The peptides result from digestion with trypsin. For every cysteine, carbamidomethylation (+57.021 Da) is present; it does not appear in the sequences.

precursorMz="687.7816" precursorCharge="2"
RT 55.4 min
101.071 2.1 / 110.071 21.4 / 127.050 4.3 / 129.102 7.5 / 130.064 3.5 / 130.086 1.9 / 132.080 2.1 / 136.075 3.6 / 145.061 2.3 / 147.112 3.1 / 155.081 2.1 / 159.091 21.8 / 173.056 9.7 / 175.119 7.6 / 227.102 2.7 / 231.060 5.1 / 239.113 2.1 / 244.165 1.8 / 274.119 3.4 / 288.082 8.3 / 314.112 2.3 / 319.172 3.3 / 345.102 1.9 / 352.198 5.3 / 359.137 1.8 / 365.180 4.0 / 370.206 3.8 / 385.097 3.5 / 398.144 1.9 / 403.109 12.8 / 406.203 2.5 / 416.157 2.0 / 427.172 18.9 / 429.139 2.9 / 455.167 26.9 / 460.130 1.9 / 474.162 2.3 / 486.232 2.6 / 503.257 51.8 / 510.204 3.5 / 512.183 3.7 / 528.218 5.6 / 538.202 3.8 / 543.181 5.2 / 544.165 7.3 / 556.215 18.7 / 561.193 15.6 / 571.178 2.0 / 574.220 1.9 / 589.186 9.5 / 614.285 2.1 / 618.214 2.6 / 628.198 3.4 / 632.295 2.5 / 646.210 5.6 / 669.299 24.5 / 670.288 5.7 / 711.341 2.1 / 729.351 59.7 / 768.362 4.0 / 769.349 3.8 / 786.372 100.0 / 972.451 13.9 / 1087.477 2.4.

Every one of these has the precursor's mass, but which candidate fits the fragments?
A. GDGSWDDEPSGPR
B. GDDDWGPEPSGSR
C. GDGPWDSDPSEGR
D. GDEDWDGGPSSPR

B
Counting the matched b and y ions gives 3 for A, 15 for B, 2 for C and 2 for D.

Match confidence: 0.99
Annotated peaks:
  786.372 y8
  729.351 y7
  503.257 y5
  159.091 imm W
  561.193 a5
  972.451 y9
  403.109 b4
  173.056 b2
  589.186 b5
  288.082 b3
  175.119 y1
  646.210 b6
  231.060 int. DD
  768.362 y8-H2O
  365.180 y7 2+
  769.349 y8-NH3
  385.097 b4-H2O
  628.198 b6-H2O
  319.172 y3
  227.102 int. PE
  618.214 a6
  486.232 y5-NH3
  406.203 y4
  632.295 y6
  1087.477 y10
  145.061 a2
  474.162 int. DDWG
  711.341 y7-H2O
  614.285 y6-H2O
  155.081 int. GP
  571.178 b5-H2O
  359.137 int. DWG